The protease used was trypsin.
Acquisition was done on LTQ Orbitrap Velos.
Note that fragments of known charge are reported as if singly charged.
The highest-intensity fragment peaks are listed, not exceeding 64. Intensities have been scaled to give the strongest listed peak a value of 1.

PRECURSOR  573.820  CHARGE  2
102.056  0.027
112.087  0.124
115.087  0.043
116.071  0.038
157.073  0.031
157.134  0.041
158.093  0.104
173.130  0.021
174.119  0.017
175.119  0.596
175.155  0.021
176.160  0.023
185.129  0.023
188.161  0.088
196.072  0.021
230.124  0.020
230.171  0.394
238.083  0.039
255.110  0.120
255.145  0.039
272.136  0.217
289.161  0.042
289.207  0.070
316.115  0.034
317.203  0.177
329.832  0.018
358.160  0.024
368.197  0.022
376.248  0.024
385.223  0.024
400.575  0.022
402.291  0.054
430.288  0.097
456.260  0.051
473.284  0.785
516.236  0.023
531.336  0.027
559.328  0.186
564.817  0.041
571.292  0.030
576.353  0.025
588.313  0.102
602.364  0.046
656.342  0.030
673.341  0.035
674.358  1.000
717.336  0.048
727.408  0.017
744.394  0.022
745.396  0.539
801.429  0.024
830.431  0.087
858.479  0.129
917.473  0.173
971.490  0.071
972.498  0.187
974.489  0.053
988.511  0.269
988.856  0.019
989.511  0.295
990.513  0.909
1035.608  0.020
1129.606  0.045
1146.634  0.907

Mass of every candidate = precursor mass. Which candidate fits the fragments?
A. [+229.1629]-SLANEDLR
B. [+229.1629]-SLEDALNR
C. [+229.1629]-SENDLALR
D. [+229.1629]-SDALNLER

Candidate B. b and y ion matches: 4 for A, 11 for B, 3 for C and 3 for D.

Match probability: 0.99
Identified fragments: b4 674.358, prec 1146.634, y4 473.284, y1 175.119, b5 745.396, whole tag 230.171, y2-NH3 272.136, b3 559.328, b1 317.203, b6 858.479, immonium R-NH3 112.087, y1-NH3 158.093, y5 588.313, b2 430.288, y7 830.431, a1 289.207, a2 402.291, y4-NH3 456.260, y2 289.161, internal-AL-CO 157.134, prec-H2O++ 564.817, internal-EDA 316.115, b4-H2O 656.342, immonium E 102.056, a3 531.336, internal-LED 358.160, y3-NH3 385.223, internal-AL 185.129